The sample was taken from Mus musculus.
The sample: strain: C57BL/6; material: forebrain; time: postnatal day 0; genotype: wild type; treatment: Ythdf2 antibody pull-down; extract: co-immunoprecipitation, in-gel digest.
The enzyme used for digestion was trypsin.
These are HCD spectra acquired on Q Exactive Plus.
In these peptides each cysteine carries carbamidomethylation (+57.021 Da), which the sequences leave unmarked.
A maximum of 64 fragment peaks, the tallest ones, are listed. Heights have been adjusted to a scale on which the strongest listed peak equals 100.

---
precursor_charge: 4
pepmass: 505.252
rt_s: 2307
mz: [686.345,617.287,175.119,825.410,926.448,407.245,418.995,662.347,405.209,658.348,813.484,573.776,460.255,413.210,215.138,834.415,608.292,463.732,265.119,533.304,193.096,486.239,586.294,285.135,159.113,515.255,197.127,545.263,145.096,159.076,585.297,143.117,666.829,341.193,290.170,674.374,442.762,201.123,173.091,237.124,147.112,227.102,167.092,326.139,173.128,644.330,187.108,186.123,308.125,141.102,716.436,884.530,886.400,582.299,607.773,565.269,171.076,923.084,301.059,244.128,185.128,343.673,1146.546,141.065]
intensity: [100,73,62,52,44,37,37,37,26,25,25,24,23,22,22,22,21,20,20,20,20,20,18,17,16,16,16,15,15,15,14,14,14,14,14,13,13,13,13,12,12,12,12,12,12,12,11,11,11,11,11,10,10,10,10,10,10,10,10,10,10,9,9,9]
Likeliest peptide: TTRTPEVSGYTYEKTER (prob. 99%)
PTMs: none; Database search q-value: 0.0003; Source protein: Microtubule-associated protein 1B (Map1b, P14873); Residues: 1959-1975; Taxon: Mus musculus; Stretches of unproven order: T1-T4, P5-E6, T15-E16
Fragment assignments: internal-VS-CO (159.11), y1 (175.12), internal-VS (187.11), internal-PE (227.10), internal-YT-CO (237.12), internal-VSG (244.13), internal-YT (265.12), internal-SGY (308.13), b3-H2O (341.19), b6^2+ (343.67), y3 (405.21), y6^2+ (413.21), b4 (460.26), y7^2+ (463.73), y4 (533.30), y8^2+ (545.26), y9-NH3^2+ (565.27), y9^2+ (573.78), y10-H2O^2+ (608.29), y10^2+ (617.29), y5-H2O (644.33), a6 (658.35), y5 (662.35), y11^2+ (666.83), b6 (686.35), y6 (825.41), y7 (926.45), y9 (1146.55)